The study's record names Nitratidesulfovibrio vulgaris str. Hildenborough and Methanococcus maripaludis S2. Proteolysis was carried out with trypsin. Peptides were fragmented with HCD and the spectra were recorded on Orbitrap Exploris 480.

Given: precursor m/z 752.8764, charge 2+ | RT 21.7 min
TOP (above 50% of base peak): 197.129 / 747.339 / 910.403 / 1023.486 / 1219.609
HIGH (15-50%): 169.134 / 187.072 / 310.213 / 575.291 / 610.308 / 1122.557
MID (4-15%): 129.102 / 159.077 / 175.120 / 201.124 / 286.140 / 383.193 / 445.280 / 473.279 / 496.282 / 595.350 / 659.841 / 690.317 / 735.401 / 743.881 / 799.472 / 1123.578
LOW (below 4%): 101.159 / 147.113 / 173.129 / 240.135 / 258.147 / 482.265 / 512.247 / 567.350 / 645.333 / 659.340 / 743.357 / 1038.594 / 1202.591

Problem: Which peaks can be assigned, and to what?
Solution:
910.403  y8
1023.486  y9
1219.609  y11
747.339  y7
197.129  int(VP)
610.308  y11^2+
169.134  int(VP-CO)
575.291  y5
187.072  b2
310.213  int(PVI)
1122.557  y10
286.140  b3
383.193  b4
690.317  y6
159.077  a2
659.841  y12^2+
595.350  b6
175.120  y1
473.279  int(PVIY)
482.265  b5
567.350  a6
512.247  y9^2+
258.147  a3
1202.591  y11-NH3

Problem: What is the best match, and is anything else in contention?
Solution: GEVPVIYGDGNQTR
ID confidence: 99%

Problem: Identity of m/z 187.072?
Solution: Ion: b2. m/z: 187.072. Corresponds to the first 2 residues (GE), charge 1+.

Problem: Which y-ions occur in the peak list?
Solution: y1, y5, y6, y7, y8, y9, y10, y11 and y12.